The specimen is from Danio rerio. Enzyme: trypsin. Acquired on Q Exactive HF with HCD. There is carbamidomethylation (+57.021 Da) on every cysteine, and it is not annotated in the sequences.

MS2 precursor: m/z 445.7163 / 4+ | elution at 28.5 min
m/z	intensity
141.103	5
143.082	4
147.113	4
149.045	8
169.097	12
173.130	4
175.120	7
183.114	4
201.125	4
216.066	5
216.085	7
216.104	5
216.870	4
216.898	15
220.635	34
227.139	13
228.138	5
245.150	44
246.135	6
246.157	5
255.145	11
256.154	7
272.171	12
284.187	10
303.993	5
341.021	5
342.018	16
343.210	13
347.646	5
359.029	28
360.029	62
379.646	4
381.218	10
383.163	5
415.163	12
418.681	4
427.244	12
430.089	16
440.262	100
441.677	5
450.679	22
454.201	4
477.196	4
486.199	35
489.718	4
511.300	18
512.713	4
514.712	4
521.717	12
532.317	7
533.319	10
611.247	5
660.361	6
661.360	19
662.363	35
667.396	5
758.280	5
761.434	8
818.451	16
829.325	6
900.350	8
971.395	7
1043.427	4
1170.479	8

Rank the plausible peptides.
{"AAHDTDM(ox)AAAAAGVAPAPR": "firm"}

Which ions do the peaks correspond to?
ion	m/z
internal AP-CO	141.103
b_2	143.082
internal AP	169.097
y_1	175.120
y_4^2	220.635
y_2-NH3	255.145
y_5^2	256.154
y_2	272.171
y_3	343.210
b_7^2	379.646
b_8^2	415.163
y_4	440.262
b_9-H2O^2	441.677
b_9^2	450.679
b_10-H2O^2	477.196
b_10^2	486.199
y_5	511.300
b_11-H2O^2	512.713
b_11^2	521.717
b_6	611.247
y_7	667.396
b_7	758.280
b_8	829.325
b_9	900.350
b_10	971.395
b_13	1170.479

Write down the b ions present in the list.
b2, b6, b7, b8, b9, b10, b11 and b13.

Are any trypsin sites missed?
Zero.

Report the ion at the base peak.
The ion observed at m/z 440.262 is y_4. It represents the last 4 residues (PAPR), charge 1+.